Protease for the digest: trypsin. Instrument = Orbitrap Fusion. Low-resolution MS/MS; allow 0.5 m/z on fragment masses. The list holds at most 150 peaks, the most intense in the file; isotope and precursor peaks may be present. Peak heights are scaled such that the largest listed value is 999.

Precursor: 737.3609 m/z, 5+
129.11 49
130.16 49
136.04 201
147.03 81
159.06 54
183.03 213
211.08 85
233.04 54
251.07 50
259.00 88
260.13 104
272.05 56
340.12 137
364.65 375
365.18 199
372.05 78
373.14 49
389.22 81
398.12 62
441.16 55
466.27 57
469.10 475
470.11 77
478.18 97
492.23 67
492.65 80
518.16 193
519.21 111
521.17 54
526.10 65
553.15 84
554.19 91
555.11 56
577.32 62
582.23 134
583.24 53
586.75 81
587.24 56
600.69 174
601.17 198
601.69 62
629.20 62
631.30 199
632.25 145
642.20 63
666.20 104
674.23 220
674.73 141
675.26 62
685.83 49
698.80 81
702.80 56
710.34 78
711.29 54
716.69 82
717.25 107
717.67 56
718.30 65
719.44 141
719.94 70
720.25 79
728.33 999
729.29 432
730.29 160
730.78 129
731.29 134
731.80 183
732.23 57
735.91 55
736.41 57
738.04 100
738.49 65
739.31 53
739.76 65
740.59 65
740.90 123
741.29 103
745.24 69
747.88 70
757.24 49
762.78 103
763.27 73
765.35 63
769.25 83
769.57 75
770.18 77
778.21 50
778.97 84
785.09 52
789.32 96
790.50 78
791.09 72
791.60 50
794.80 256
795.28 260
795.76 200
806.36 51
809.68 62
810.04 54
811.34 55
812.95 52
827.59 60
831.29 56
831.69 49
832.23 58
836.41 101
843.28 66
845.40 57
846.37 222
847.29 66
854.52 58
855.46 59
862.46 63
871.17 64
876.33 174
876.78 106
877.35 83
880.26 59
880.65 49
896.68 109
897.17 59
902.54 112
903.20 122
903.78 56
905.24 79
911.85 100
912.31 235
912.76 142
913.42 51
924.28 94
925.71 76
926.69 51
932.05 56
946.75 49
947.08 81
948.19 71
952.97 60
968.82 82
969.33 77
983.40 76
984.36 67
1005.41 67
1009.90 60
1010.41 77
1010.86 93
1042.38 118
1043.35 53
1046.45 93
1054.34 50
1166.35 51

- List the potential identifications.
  {"DRFVLSAGHGC(cam)M(ox)LQYALM(ox)HLTGYDSVPIEEIK": 0.99}

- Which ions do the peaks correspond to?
  136.04 is immonium Y; 147.03 is y1+; 260.13 is y2+; 272.05 is b2+; 364.65 is y6++; 389.22 is y3+; 518.16 is y4+ or b4+; 600.69 is b11++; 631.30 is y5+ or b5+; 674.23 is b12++; 710.34 is y6-H2O+; 728.33 is y6+; 729.29 is y6+ iso1; 730.78 is b13++; 789.32 is b7+; 794.80 is b14++; 846.37 is b8+; 847.29 is b8+ iso1; 912.31 is b16++; 983.40 is b9+; 1042.38 is b18++

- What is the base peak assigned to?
  The ion y6+ accounts for m/z 728.33: the last 6 residues (PIEEIK), charge 1+.

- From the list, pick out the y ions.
  y1, y2, y3 and y6.

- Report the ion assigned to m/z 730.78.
  The annotation at m/z 730.78 is b13++, which stands for the first 13 residues (DRFVLSAGHGCML), charge 2+.

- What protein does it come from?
  Transketolase (Tery_0450, Q119B5), residues 63 to 94.